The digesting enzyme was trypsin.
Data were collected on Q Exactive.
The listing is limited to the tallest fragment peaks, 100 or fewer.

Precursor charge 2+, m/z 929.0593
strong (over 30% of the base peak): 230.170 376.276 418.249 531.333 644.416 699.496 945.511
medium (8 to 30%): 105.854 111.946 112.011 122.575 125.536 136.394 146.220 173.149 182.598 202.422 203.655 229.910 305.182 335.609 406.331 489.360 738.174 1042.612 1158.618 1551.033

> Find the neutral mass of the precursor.
1856.104 Da, the result of (m/z minus 1.00728) times 2.

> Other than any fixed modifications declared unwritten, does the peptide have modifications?
Yes, the peptide is modified: a TMT 6/10/11-plex tag on the N-terminus and a TMT 6/10/11-plex tag on K13.

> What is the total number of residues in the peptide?
A total of 13 residues.

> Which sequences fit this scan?
[+229.1629]-STLIGEDVNPLIK[+229.1629]
Match confidence: secure

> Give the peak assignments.
ion	m/z
y1	376.276
y2	489.360
y4	699.496
b2	418.249
b3	531.333
b4	644.416
b7	945.511
b9	1158.618
whole tag	230.170